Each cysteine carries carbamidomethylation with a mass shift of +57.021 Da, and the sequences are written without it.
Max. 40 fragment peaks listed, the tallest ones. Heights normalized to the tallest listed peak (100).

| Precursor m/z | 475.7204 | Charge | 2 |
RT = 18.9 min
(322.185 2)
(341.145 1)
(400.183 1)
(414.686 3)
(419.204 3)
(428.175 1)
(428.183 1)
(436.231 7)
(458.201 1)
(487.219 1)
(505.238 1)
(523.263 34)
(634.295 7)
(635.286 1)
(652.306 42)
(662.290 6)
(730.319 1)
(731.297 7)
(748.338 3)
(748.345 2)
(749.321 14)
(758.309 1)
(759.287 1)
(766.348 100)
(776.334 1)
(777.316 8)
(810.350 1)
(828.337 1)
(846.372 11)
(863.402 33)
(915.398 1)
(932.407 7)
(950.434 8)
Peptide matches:
* SPNESNFR (confident, 99%)
Chemical formula: C39H59N13O15
Monoisotopic mass: 949.4254 Da
Precursor mass error: +0.9 ppm
Share of listed intensity explained: 85%
Backbone bonds with an ion: 6 of 7
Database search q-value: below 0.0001
Marked peaks:
322.185,y2+
436.231,y3+
523.263,y4+
652.306,y5+
766.348,y6+
863.402,y7+
428.175,b4+
419.204,y3-NH3+
634.295,y5-H2O+
748.338,y6-H2O+
749.321,y6-NH3+
846.372,y7-NH3+
758.309,b7-H2O+
400.183,a4+
950.434,parent+
341.145,internal PNE

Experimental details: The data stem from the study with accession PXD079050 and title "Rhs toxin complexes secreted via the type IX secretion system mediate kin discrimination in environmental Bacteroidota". The specimen is from Chryseobacterium nematophagum. Sample details: material: culture supernatant (secreted proteins); genotype: wild type; time: overnight culture; extract: TCA precipitation. Enzyme used for proteolysis: trypsin. Instrument used: timsTOF HT.